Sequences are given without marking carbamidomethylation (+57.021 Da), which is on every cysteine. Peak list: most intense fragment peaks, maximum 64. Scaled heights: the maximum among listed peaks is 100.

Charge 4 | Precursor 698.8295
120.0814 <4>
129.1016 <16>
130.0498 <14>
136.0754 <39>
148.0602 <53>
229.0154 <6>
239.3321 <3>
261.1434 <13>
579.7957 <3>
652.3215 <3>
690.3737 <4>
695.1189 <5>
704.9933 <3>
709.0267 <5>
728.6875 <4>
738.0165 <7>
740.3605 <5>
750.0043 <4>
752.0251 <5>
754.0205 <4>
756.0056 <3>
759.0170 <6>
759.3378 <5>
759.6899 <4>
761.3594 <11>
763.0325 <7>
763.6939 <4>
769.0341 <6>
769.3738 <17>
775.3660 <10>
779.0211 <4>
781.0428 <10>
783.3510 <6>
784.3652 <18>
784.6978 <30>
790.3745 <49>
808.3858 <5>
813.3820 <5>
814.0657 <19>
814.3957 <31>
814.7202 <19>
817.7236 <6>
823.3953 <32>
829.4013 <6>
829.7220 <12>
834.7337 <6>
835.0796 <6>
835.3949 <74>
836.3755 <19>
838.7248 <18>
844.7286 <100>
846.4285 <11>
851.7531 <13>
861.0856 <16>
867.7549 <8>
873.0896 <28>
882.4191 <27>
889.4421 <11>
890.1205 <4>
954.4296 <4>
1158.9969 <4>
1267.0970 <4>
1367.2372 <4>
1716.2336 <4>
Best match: KETRASERAEM(+15.99)MELNDRFASYIE
P(correct): 50%
Next best: KETRASERAEMM(+15.99)ELNDRFASYIE, 40%
The site of the modification is ambiguous.
Protein match: Glial fibrillary acidic protein (GFAP, P14136); Species: Homo sapiens; Measured neutral mass: 2791.289 Da
Fragment ions, assuming the first: 844.7286 = b21+++ | 148.0602 = y1 | 790.3745 = b20+++ | 136.0754 = Imm-Y | 882.4191 = b22+++ | 130.0498 = y1-H2O | 261.1434 = y2 | 761.3594 = b19+++ | 783.3510 = b13++ | 120.0814 = Imm-F | 954.4296 = b16++ | 579.7957 = b10++

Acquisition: Sample: Homo sapiens. Recorded for this sample: material: frontal cortex; clinical group: Alzheimer's disease. The digest was prepared with Lys-N. These are HCD spectra acquired on Orbitrap Eclipse.